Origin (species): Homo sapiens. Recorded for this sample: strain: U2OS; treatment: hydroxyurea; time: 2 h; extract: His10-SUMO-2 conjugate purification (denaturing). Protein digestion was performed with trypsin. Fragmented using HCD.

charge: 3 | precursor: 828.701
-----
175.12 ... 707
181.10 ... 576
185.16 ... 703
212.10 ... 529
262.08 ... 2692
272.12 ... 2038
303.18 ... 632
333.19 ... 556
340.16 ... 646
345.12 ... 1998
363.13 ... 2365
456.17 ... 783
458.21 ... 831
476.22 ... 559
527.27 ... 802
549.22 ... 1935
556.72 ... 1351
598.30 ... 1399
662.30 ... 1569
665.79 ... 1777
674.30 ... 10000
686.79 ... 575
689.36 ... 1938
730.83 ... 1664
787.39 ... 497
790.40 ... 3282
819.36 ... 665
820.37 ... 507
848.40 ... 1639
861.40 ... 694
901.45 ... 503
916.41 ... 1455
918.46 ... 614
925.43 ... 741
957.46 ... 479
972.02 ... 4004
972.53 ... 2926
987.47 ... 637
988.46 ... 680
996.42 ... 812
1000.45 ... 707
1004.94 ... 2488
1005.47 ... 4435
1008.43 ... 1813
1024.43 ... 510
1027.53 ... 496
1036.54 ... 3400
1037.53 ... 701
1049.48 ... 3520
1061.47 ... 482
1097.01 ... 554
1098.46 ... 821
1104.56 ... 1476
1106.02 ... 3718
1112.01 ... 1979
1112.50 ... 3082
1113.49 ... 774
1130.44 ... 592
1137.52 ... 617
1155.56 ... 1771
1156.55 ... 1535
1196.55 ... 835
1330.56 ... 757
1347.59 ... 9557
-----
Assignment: TC[Carbamidomethyl]TIC[Carbamidomethyl]QM[Oxidation]LLPNQC[Carbamidomethyl]SYASHQR
Estimated probability: 99%
PTMs: carbamidomethylation on C2, carbamidomethylation on C5, oxidation on M7 and carbamidomethylation on C13
Molecular formula: C100H162N32O34S4
Share of listed intensity explained: 49%
Bond coverage: 12 of 19
Protein match: Zinc finger protein 532 (ZNF532, Q9HCE3)
Species: Homo sapiens
Precursor neutral mass: 2483.081 Da
Order taken from the database: T1-C2, C5-M7, P10-Q12, S14-Y15, S17-H18
Ion assignments: {"175.12": "y1+", "212.10": "PN internal", "262.08": "b2+", "303.18": "y2+", "340.16": "PNQ internal", "345.12": "b3-H2O+", "363.13": "b3+", "458.21": "b4-H2O+", "476.22": "b4+", "527.27": "y4+", "549.22": "IC[Carbamidomethyl]QM[Oxidation] internal", "598.30": "y5+", "665.79": "y11-NH3++", "674.30": "y11++", "730.83": "y12++", "787.39": "y13++", "848.40": "y7+", "916.41": "y15-NH3++", "996.42": "y16-NH3++", "1004.94": "y16++", "1008.43": "y8+", "1024.43": "b8+", "1061.47": "y17++", "1112.01": "y18++", "1137.52": "b9+", "1330.56": "y11-NH3+", "1347.59": "y11+"}